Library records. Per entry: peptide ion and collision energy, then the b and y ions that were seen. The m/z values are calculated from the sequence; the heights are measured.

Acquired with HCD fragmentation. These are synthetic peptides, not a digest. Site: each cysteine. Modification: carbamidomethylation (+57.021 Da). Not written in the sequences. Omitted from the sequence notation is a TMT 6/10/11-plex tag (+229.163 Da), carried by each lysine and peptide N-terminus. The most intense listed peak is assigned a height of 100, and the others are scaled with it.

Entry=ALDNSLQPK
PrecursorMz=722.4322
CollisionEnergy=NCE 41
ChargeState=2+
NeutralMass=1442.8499
1143.657:2 y8
1030.573:3 y7
971.536:30 b7
915.546:6 y6
843.477:21 b6
801.503:4 y5
730.393:33 b5
714.471:3 y4
643.361:16 b4
601.387:6 y3
529.318:42 b3
473.328:100 y2
414.291:12 b2
376.276:23 y1
301.207:30 b1
END

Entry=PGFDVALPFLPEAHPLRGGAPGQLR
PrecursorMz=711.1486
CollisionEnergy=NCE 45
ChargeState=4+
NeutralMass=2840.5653
1173.651:2 b9
1121.654:2 y11
957.029:12 y18(2+)
929.529:19 b7
911.517:1 y9
909.493:2 b15(2+)
908.502:7 y17(2+)
834.968:5 y16(2+)
816.445:60 b6
778.426:33 y15(2+)
755.416:11 y8
745.408:47 b5
729.900:5 y14(2+)
698.394:2 y7
665.379:17 y13(2+)
646.340:100 b4
641.373:2 y6
629.860:5 y12(2+)
570.336:5 y5
561.331:12 y11(2+)
531.313:8 b3
519.287:2 y15(3+)
456.262:1 y9(2+)
384.244:6 b2
288.203:2 y2
175.119:21 y1
END

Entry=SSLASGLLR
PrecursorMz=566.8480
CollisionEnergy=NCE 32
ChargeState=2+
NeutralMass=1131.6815
958.577:41 b8
845.493:100 b7
816.494:30 y8
732.409:80 b6
729.462:13 y7
675.387:13 b5
616.378:16 y6
588.355:24 b4
545.341:11 y5
517.318:18 b3
458.309:5 y4
404.234:14 b2
365.235:3 y7(2+)
317.202:21 b1
288.203:5 y2
175.119:99 y1
END

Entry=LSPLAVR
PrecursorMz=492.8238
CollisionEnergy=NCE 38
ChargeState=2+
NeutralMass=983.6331
810.529:14 b6
711.460:78 b5
642.393:38 y6
640.423:56 b4
555.361:21 y5
527.339:4 b3
458.309:3 y4
430.286:48 b2
345.224:4 y3
343.254:32 b1
274.187:4 y2
175.119:100 y1
END

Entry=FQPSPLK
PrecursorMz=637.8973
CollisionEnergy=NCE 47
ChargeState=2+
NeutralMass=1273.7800
770.497:18 y5
689.382:8 b4
673.445:14 y4
602.350:3 b3
586.413:52 y3
505.297:51 b2
489.360:11 y2
377.239:100 b1
376.276:73 y1
END

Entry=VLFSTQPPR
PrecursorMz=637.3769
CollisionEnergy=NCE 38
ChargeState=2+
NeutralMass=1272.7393
945.515:44 y8
905.529:28 b6
832.431:28 y7
777.471:20 b5
685.363:20 y6
676.423:27 b4
598.331:8 y5
589.391:32 b3
497.283:9 y4
442.323:59 b2
369.224:53 y3
329.239:100 b1
272.172:8 y2
175.119:24 y1
END

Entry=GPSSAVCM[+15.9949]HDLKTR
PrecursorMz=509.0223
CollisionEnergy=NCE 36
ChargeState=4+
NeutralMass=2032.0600
888.445:2 b7
781.903:2 y11(2+)
746.509:4 y4
738.387:6 y10(2+)
728.414:21 b6
702.868:21 y9(2+)
653.334:64 y8(2+)
629.346:100 b5
573.319:20 y7(2+)
558.308:58 b4
521.604:2 y11(3+)
499.801:49 y6(2+)
492.594:4 y10(3+)
471.276:18 b3
468.914:8 y9(3+)
435.892:13 y8(3+)
431.271:16 y5(2+)
382.548:1 y7(3+)
373.758:21 y4(2+)
333.536:6 y6(3+)
317.216:1 y3(2+)
287.192:14 b1
276.167:2 y2
175.119:20 y1
END

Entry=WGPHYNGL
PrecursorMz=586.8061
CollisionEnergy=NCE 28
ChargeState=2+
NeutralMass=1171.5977
870.446:13 b5
757.363:2 y7
707.383:62 b4
700.341:2 y6
603.289:3 y5
570.324:10 b3
521.259:49 b7(2+)
492.748:68 b6(2+)
473.271:18 b2
466.230:4 y4
435.727:37 b5(2+)
416.250:6 b1
354.195:100 b4(2+)
303.166:9 y3
189.123:3 y2
END

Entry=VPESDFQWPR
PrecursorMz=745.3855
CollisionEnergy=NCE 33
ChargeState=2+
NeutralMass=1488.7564
1218.599:4 b8
1161.532:100 y9
1064.480:3 y8
1032.520:13 b7
935.437:9 y7
904.461:3 b6
757.393:22 b5
733.378:38 y5
581.270:4 y9(2+)
458.251:3 y3
329.239:79 b1
272.172:7 y2
175.119:30 y1
END

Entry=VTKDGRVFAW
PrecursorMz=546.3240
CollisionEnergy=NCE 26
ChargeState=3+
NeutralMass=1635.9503
735.394:64 y6
716.937:10 b9(2+)
681.419:4 b8(2+)
654.867:17 y9(2+)
451.789:100 b4(2+)
329.239:6 b1
276.134:6 y2
205.097:14 y1
END